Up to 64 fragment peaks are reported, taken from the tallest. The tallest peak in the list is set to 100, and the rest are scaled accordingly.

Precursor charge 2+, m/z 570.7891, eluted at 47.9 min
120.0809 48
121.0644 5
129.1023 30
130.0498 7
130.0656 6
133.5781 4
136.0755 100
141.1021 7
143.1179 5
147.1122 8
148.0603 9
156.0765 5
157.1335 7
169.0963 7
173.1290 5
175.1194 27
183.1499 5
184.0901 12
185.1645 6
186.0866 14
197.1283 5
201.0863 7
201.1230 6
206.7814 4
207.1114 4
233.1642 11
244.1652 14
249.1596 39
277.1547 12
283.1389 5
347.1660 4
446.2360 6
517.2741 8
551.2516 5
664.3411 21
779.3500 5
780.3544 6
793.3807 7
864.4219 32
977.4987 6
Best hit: YLAEFAVGDR
Assignment confidence: firm
Could also be: nothing close
Elemental formula: C52H77N13O16; Precursor mass error: +2.2 ppm; Explained intensity: 61%; Cleavages seen: 8 of 9; Observed mass: 1139.564 Da
Assignments: 136.0755 is imm Y, 120.0809 is imm F, 249.1596 is a2, 864.4219 is y8, 175.1194 is y1, 664.3411 is y6, 277.1547 is b2, 517.2741 is y5, 201.0863 is int(AE), 793.3807 is y7, 446.2360 is y4, 977.4987 is y9, 347.1660 is y3

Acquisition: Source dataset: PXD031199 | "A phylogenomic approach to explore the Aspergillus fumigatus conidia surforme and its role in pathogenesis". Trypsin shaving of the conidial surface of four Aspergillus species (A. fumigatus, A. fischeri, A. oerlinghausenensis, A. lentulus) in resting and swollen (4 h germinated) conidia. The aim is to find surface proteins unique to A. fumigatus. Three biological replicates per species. Sample details: material: conidial surface peptides (trypsin shaving); medium: potato dextrose agar. The peptides come from proteins digested with trypsin. Acquired on Q Exactive HF.